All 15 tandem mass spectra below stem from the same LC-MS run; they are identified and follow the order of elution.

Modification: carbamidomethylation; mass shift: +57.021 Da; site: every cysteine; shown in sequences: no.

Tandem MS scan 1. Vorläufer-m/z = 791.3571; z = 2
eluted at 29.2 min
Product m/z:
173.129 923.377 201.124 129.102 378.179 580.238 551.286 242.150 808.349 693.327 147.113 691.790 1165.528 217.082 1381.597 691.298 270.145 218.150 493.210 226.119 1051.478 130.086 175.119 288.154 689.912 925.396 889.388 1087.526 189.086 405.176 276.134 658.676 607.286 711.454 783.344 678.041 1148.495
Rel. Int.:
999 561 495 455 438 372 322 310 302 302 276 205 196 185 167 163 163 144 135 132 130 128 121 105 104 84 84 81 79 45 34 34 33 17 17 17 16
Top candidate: SLSENKDDLSDCAK
Confidence: 0.99
Ions assigned: 173.129: a2, 923.377: y8, 201.124: b2, 129.102: y1-H2O, 378.179: y3, 580.238: y5, 808.349: y7, 693.327: y6, 147.113: y1, 1165.528: y10, 217.082: int(SE), 1381.597: y12, 691.298: y12^2, 270.145: b3-H2O, 218.150: y2, 493.210: y4, 1051.478: y9, 130.086: y1-NH3, 288.154: b3, 889.388: b8, 189.086: int(SE-CO), 1148.495: y10-NH3

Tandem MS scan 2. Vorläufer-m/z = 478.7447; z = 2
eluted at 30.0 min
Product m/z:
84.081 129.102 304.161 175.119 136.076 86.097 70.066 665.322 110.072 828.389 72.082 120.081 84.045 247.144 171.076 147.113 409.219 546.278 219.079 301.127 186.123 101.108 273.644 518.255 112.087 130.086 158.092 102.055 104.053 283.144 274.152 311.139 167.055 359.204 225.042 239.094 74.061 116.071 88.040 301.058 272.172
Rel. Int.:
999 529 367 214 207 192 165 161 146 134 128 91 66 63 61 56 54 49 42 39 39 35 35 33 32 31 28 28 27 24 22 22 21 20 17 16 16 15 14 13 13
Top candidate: KYFVDER
Confidence: 0.99
Ions assigned: 84.081: immonium K-NH3, 304.161: y2, 175.119: y1, 136.076: immonium Y, 665.322: y5, 828.389: y6, 72.082: immonium V, 120.081: immonium F, 84.045: immonium E-H2O, 101.108: a1, 518.255: y4, 112.087: immonium R-NH3, 158.092: y1-NH3, 102.055: immonium E, 274.152: b2-H2O, 88.040: immonium D

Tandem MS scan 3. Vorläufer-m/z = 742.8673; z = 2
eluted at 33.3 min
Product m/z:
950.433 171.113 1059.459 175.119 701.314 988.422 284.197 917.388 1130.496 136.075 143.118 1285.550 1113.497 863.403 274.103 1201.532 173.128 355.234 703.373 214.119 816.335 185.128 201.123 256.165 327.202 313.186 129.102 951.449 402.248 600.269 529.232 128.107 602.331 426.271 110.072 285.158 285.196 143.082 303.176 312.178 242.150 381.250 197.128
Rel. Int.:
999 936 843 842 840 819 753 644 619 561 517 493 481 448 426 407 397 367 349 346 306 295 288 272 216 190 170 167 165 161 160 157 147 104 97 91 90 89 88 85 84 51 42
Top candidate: AVLAAAATDTAGCHR
Confidence: 0.99
Ions assigned: 171.113: b2, 1059.459: y10, 175.119: y1, 701.314: y6, 988.422: y9, 284.197: b3, 917.388: y8, 1130.496: y11, 143.118: a2, 1201.532: y12, 355.234: b4, 214.119: int(AAA), 816.335: y7, 185.128: int(LA), 256.165: int(LAA), 327.202: int(LAAA), 600.269: y5, 529.232: y4, 426.271: b5, 110.072: immonium H, 285.158: int(AAAA), 143.082: int(AA), 312.178: y2
Apparently also in the isolation window: VTGDYSCTAEVQR, 2+, precursor 743.34. Ions: 201.123: b2, 303.176: y2, 402.248: y3, 703.373: y6, 863.403: y7, 950.433: y8, 1113.497: y9, 1285.550: y11

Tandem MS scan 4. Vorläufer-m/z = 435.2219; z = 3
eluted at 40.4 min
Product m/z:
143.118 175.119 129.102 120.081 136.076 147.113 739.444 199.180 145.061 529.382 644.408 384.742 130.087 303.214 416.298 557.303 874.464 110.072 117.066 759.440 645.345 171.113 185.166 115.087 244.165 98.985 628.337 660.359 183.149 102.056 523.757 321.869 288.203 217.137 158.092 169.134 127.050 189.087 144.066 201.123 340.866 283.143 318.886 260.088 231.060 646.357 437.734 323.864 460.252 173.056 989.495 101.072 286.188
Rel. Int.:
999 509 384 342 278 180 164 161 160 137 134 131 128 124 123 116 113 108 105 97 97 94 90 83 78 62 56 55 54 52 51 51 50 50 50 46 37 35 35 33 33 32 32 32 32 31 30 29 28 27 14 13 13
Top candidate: GISGDDDDLLKR
Confidence: 0.99
Ions assigned: 143.118: a2, 175.119: y1, 145.061: int(SG), 529.382: y4, 644.408: y5, 303.214: y2, 416.298: y3, 874.464: y7, 117.066: int(SG-CO), 759.440: y6, 171.113: b2, 523.757: y9^2, 158.092: y1-NH3, 127.050: int(SG-H2O), 201.123: int(IS), 260.088: int(SGD), 231.060: int(DD), 437.734: y7^2, 173.056: int(GD), 989.495: y8, 286.188: y2-NH3

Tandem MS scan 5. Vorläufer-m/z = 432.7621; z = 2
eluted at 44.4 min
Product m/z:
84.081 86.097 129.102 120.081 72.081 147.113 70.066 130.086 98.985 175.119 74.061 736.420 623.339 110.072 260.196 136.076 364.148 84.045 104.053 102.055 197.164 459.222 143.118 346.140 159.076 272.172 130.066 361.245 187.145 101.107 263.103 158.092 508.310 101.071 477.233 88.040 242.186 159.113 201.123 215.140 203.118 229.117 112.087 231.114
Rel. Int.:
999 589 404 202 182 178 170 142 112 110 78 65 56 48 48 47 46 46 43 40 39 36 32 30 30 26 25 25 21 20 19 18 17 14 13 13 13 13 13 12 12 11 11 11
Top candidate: KLDFTLK
Confidence: 0.99
Ions assigned: 84.081: immonium K-NH3, 86.097: immonium L/I, 129.102: y1-H2O, 120.081: immonium F, 147.113: y1, 130.086: y1-NH3, 74.061: immonium T, 736.420: y6, 623.339: y5, 260.196: y2, 364.148: int(DFT), 346.140: int(DFT-H2O), 361.245: y3, 101.107: a1, 508.310: y4, 477.233: int(LDFT), 88.040: immonium D, 242.186: b2

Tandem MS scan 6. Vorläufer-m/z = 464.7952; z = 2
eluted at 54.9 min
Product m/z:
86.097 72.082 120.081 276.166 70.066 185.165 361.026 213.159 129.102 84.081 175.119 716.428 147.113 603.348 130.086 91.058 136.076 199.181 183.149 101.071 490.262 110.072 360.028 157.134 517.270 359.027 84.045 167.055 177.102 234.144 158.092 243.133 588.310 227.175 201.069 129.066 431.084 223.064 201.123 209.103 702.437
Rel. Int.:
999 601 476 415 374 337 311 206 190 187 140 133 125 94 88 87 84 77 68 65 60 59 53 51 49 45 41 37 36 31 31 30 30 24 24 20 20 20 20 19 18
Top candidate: VLLIVDTR
Confidence: 0.99
Ions assigned: 86.097: immonium L/I, 72.082: immonium V, 276.166: y2, 185.165: a2, 213.159: b2, 175.119: y1, 716.428: y6, 603.348: y5, 199.181: int(LL-CO), 490.262: y4, 158.092: y1-NH3, 227.175: int(LL)

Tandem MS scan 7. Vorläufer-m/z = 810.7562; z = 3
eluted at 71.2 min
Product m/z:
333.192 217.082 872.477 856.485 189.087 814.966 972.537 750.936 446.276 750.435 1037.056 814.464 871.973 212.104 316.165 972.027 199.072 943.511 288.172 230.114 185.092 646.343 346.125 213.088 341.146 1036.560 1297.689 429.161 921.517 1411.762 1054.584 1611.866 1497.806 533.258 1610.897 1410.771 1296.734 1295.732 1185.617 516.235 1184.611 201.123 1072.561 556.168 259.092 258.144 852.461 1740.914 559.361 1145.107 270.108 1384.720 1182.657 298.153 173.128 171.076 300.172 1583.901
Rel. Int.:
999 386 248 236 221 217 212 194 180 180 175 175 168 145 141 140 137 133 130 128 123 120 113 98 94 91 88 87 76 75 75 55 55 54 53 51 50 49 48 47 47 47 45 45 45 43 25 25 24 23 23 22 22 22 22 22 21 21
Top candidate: AASEETVDQPTRVESVTALIWK
Confidence: 0.90
Ions assigned: 333.192: y2, 872.477: y15^2+i, 814.966: y14^2+i, 972.537: y17^2+i, 750.936: y13^2+i, 446.276: y3, 750.435: y13^2, 1037.056: y18^2+i, 814.464: y14^2, 871.973: y15^2, 212.104: b3-H2O, 316.165: y2-NH3, 972.027: y17^2, 230.114: b3, 346.125: int(SEE), 341.146: b4-H2O, 1036.560: y18^2, 921.517: y16^2, 1610.897: y14-NH3, 559.361: y4

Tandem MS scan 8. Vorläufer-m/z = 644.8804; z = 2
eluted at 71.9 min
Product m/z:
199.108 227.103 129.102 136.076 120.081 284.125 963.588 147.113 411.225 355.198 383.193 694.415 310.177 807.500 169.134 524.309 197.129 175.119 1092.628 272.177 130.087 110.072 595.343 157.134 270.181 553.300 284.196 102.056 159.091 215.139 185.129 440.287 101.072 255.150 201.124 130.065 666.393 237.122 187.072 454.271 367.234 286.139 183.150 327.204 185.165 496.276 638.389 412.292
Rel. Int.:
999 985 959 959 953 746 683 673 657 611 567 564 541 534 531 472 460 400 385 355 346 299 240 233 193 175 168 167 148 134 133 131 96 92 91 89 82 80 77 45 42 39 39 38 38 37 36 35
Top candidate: VPEGVLGIITYK
Confidence: 0.99
Ions assigned: 199.108: int(PE-CO), 227.103: int(PE), 129.102: y1-H2O, 136.076: immonium Y, 284.125: int(PEG), 963.588: y9, 147.113: y1, 411.225: y3, 355.198: a4, 383.193: b4, 694.415: y6, 310.177: y2, 807.500: y7, 169.134: a2, 524.309: y4, 197.129: b2, 1092.628: y10, 130.087: y1-NH3, 595.343: b6, 270.181: int(GVL), 553.300: int(PEGVLG), 284.196: int(LGI), 102.056: immonium E, 215.139: int(IT), 187.072: int(EG), 286.139: int(EGV), 327.204: int(GVLG), 496.276: int(PEGVL)

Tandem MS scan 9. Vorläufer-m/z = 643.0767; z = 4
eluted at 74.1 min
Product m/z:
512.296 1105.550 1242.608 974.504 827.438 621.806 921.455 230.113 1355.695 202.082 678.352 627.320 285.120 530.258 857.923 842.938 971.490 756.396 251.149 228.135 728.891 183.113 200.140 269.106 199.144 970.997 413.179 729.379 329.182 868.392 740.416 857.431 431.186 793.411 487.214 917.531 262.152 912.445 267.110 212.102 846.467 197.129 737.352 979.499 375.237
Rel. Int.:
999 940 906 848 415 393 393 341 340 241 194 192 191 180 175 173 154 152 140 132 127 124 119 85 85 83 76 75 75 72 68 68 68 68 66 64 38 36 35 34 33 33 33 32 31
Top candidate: NSTQVVVGASDGVIHMFSIDHISR
Confidence: 0.99
Ions assigned: 512.296: y4, 1105.550: y9, 1242.608: y10, 974.504: y8, 827.438: y7, 621.806: y10^2, 921.455: y17^2, 230.113: int(TQ), 1355.695: y11, 202.082: b2, 678.352: y11^2, 627.320: y5, 285.120: b3-H2O, 530.258: b5, 971.490: y18^2+i, 756.396: y13^2, 251.149: int(IH), 228.135: int(QV), 200.140: int(QV-CO), 269.106: int(HM), 199.144: int(VV), 970.997: y18^2, 413.179: b4-H2O, 329.182: int(TQV), 740.416: y6, 857.431: y15^2, 431.186: b4, 262.152: y2, 912.445: y17-H2O^2, 212.102: int(TQ-H2O), 375.237: y3

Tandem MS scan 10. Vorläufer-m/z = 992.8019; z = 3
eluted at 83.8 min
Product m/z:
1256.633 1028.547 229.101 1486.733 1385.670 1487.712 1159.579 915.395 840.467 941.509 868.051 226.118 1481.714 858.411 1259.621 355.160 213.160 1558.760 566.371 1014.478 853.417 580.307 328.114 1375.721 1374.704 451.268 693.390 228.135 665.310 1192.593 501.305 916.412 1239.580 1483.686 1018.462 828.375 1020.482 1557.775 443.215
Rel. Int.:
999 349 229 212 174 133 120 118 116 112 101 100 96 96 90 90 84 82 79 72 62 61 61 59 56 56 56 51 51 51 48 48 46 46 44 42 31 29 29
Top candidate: LVDDYKHM(ox)LCQATEPMSTFLEYIR
Confidence: 0.99
Ions assigned: 1256.633: y10, 1028.547: y8, 229.101: int(PM), 1486.733: y12, 1385.670: y11, 1159.579: y9, 840.467: y6, 941.509: y7, 213.160: b2, 853.417: b7-H2O, 580.307: y4, 451.268: y3, 693.390: y5, 1018.462: b8, 1557.775: y13, 443.215: b4

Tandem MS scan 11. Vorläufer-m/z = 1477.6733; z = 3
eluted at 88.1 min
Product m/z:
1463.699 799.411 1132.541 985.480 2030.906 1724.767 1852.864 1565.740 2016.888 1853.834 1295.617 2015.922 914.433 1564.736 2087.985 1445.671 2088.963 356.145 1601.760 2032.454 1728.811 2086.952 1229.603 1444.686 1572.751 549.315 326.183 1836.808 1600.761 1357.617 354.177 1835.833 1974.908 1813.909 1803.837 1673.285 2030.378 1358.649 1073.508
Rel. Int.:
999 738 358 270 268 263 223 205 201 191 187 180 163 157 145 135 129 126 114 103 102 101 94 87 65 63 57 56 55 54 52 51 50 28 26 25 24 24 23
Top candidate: GAGSVPEEVFDRAEGVQLCNTQAYQCTPAYFADSYFLNR
Confidence: 0.90
Ions assigned: 1463.699: y12, 799.411: y6, 1132.541: y9, 985.480: y8, 1724.767: y14, 1852.864: y15, 1565.740: y13+i, 1295.617: y10, 2015.922: y16, 914.433: y7, 1564.736: y13, 1445.671: y12-H2O, 356.145: int(PEE), 1728.811: b17, 2086.952: y17, 1444.686: b14, 549.315: y4, 1600.761: b16, 354.177: b5-H2O, 1835.833: y15-NH3, 2030.378: y34^2

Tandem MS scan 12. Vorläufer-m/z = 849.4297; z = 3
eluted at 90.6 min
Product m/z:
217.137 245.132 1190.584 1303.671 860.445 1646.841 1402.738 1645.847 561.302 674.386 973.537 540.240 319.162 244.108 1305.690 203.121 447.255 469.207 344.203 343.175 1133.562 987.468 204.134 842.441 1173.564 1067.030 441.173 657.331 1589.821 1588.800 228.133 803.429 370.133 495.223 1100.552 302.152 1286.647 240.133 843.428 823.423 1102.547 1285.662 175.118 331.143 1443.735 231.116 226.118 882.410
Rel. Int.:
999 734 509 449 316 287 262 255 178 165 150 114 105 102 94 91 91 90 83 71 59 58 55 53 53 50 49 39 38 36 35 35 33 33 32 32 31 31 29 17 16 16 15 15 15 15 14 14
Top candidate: IMVAGGDGTVGWVLGCLGELNKDGK
Confidence: 0.99
Ions assigned: 217.137: a2, 245.132: b2, 1190.584: y11, 1303.671: y12, 860.445: y8, 1646.841: y15+i, 1402.738: y13, 1645.847: y15, 561.302: y5, 674.386: y6, 973.537: y9, 319.162: y3, 244.108: int(GW), 203.121: int(MV-CO), 447.255: y4, 344.203: b3, 343.175: int(VGW), 1133.562: y10, 204.134: y2, 842.441: y8-H2O, 1173.564: y11-NH3, 1588.800: y14, 228.133: int(LN), 803.429: y7, 302.152: int(MVA), 1286.647: y12-NH3, 843.428: p-H2O^3, 823.423: y15^2, 1285.662: y12-H2O, 331.143: int(LGC), 231.116: int(MV)

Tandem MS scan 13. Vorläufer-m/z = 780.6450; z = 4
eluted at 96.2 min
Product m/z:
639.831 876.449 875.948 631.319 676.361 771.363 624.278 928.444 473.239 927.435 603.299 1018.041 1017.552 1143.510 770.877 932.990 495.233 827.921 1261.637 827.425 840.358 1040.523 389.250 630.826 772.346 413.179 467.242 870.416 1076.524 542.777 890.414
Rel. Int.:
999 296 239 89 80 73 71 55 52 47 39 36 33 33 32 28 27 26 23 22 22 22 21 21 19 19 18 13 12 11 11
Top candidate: ESPGGPWEFVGLLPLFDPPRHDSAETIR
Confidence: 0.90
Ions assigned: 639.831: y11^2, 876.449: y15^2+i, 875.948: y15^2, 631.319: y11-NH3^2, 676.361: y6, 624.278: int(PGGPWE), 928.444: y8, 473.239: int(PLFD), 603.299: int(PPRHD), 1017.552: y18^2, 1143.510: b11, 770.877: y13^2, 495.233: int(PGGPW), 827.921: y14^2+i, 1261.637: y11-NH3, 827.425: y14^2, 840.358: b8, 1040.523: p^3, 389.250: y3, 630.826: y11-H2O^2, 413.179: int(PWE), 542.777: y9^2

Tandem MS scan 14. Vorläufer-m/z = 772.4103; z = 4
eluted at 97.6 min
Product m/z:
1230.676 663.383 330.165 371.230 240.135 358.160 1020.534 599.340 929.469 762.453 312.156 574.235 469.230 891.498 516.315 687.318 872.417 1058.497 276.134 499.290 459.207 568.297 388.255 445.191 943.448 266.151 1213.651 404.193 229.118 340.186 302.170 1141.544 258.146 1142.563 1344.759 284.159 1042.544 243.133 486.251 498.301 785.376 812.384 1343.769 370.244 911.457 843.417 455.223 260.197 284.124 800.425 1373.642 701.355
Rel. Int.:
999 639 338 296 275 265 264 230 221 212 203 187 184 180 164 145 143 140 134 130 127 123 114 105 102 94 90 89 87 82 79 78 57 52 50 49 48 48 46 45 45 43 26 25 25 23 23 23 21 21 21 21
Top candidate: (ac)-SSLEDIKNETVDLEKIPIEEVFQQLK
Confidence: 0.99
Ions assigned: 1230.676: y10, 663.383: y5, 330.165: b3, 371.230: y3-NH3, 240.135: int(EK-H2O), 358.160: int(LED), 1020.534: y8, 929.469: b8, 762.453: y6, 312.156: b3-H2O, 574.235: b5, 469.230: int(PIEE), 891.498: y7, 516.315: y4, 687.318: b6, 1058.497: b9, 276.134: int(FQ), 499.290: y4-NH3, 459.207: b4, 568.297: int(PIEEV), 388.255: y3, 445.191: int(SLED), 1213.651: y10-NH3, 404.193: int(FQQ), 229.118: int(DI), 340.186: int(PIE), 302.170: a3, 1141.544: b10-H2O, 258.146: int(EK), 243.133: int(LE), 498.301: y4-H2O, 1343.769: y11, 370.244: y3-H2O, 911.457: b8-H2O, 260.197: y2, 1373.642: b12

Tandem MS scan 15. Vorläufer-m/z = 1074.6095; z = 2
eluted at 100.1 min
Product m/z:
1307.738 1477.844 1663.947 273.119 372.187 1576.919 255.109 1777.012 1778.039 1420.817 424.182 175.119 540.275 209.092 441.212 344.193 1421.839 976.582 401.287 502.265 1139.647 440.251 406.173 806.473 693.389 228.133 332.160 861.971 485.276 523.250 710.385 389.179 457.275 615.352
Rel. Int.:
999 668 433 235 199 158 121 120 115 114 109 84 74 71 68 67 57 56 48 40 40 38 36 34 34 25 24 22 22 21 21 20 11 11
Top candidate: GSQVISVGLPAYGLLYEILR
Confidence: 0.99
Ions assigned: 1307.738: y11, 1477.844: y13, 1663.947: y15, 273.119: b3, 372.187: b4, 1576.919: y14, 255.109: b3-H2O, 1777.012: y16, 1420.817: y12, 175.119: y1, 344.193: a4, 976.582: y8, 401.287: y3, 502.265: int(PAYGL), 1139.647: y9, 806.473: y6, 693.389: y5, 228.133: int(QV), 332.160: int(PAY), 485.276: b5, 710.385: b8-H2O, 389.179: int(PAYG), 457.275: a5, 615.352: int(PAYGLL)

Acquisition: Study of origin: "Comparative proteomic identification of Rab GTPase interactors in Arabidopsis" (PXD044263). Derived from Arabidopsis thaliana. Digestion was done with trypsin. Spectrometer: Q Exactive.